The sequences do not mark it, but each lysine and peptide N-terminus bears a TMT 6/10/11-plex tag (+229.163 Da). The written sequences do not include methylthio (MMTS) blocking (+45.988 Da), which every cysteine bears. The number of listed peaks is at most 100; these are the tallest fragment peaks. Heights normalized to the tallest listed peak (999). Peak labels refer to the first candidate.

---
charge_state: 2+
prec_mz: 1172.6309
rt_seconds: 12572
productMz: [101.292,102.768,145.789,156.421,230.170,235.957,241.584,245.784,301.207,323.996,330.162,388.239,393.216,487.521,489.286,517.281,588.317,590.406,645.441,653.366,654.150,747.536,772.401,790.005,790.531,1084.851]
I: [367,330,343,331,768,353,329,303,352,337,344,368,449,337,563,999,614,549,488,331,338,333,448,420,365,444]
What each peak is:
230.17: cleaved tag
301.21: b1
330.16: int(DIT)
388.24: b2
489.29: a3
517.28: b3
588.32: b4
590.41: y3
772.40: b6
Potential peptides:
  ASEAPSPPDSLNIMDITK: 0.90
Elemental formula: C96[13C]8H172N22[15N]2O34S
Intensity explained: 45%
Measured neutral mass: 2343.247 Da
Residues the ladder does not order: P5-S6, P7-D15, I16-K18

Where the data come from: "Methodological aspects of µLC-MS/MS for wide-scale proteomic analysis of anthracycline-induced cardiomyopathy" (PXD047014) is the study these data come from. Taxon: Oryctolagus cuniculus. The sample: strain: New Zealand White; material: left ventricular myocardium; tmt channels: daunorubicin-treated and saline control, 3 animals each. Protease used: trypsin. MS instrument: Q Exactive | fragmentation: HCD.